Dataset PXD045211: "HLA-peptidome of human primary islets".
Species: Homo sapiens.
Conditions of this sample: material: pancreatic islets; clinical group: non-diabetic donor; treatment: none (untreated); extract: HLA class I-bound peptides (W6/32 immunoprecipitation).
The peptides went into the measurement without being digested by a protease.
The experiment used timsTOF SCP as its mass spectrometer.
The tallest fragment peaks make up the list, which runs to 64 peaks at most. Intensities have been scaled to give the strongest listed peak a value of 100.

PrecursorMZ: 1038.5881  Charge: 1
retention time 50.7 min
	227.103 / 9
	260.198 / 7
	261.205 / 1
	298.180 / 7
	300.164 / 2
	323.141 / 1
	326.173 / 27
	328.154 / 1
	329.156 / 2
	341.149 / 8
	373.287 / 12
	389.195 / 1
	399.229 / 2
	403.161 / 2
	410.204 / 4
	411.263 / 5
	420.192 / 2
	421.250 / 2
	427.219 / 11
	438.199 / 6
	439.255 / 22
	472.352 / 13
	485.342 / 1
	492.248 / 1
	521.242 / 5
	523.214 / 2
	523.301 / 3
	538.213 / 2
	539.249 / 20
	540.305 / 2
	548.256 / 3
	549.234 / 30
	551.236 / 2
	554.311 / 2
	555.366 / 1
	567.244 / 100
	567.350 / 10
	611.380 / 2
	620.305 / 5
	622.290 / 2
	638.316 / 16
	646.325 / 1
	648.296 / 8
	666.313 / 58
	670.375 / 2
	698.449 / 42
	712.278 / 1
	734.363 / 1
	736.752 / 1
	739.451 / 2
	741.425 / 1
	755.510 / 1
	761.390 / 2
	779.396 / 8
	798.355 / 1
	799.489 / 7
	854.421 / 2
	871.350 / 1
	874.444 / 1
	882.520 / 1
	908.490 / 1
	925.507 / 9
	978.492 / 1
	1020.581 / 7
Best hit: [-17.0265]-QQTPEVIKI (confidence 0.99)
Elemental formula: C47H79N11O15 | Calculated mass: 1037.5757 Da | Precursor error: +4.9 ppm | Explained intensity: 83% | Bonds covered: 6 of 8 | Protein: Serine/threonine-protein phosphatase 2A regulatory subunit B'' subunit alpha (PPP2R3A, Q06190) | Organism: Homo sapiens | Neutral mass: 1037.581 Da
Interpreted peaks: 260.198 = y(2), 373.287 = y(3), 472.352 = y(4), 698.449 = y(6), 799.489 = y(7), 341.149 = b(3), 438.199 = b(4), 567.244 = b(5), 666.313 = b(6), 779.396 = b(7), 420.192 = b(4)-H2O, 549.234 = b(5)-H2O, 648.296 = b(6)-H2O, 761.390 = b(7)-H2O, 410.204 = a(4), 539.249 = a(5), 638.316 = a(6), 1020.581 = precursor-H2O, 227.103 = int PE, 326.173 = int PEV, 328.154 = int TPE, 427.219 = int TPEV, 439.255 = int PEVI, 567.350 = int PEVIK, 261.205 = y(2) 13C